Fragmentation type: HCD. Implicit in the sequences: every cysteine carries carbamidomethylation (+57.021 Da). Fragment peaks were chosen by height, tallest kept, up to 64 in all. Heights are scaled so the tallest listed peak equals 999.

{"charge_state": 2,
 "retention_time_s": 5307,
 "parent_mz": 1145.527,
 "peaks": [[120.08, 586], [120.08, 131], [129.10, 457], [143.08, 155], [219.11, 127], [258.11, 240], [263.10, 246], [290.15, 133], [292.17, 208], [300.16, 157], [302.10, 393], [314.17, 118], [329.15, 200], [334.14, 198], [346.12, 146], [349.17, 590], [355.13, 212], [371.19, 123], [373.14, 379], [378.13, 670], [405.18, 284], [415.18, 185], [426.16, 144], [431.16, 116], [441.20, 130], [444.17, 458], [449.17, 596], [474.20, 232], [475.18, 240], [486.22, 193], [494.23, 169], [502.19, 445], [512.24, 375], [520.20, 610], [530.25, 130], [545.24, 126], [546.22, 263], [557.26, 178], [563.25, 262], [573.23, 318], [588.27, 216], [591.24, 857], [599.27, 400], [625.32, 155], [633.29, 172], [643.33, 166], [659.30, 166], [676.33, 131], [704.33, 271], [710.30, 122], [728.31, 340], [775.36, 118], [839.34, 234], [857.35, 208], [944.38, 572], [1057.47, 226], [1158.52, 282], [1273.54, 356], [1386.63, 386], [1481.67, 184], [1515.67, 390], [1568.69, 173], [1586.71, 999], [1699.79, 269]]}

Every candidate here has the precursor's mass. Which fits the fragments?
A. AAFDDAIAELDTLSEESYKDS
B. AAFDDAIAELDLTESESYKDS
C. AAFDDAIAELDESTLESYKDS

A, that is, AAFDDAIAELDTLSEESYKDS. Matched fragment ions of the b and y series: 20 for A, 18 for B and 17 for C.

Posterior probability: 90%
Labelled peaks: {"imm. F": 120.08, "b2": 143.08, "AF internal": 219.11, "FD internal": 263.10, "b3": 290.15, "YK internal": 292.17, "DAI internal": 300.16, "DDA internal": 302.10, "IAE internal": 314.17, "AFD internal": 334.14, "SEE internal": 346.12, "y3": 349.17, "DAIA internal": 371.19, "FDD internal": 378.13, "b4": 405.18, "DDAI internal": 415.18, "AFDD internal": 449.17, "y4-H2O": 494.23, "b5-H2O": 502.19, "y4": 512.24, "b5": 520.20, "a6": 563.25, "b6-H2O": 573.23, "b6": 591.24, "y5": 599.27, "a7": 676.33, "b7": 704.33, "y6-H2O": 710.30, "y6": 728.31, "b8": 775.36, "y7-H2O": 839.34, "y7": 857.35, "y8": 944.38, "y9": 1057.47, "y10": 1158.52, "y11": 1273.54, "y12": 1386.63, "y13": 1515.67, "y14-H2O": 1568.69, "y14": 1586.71, "y15": 1699.79}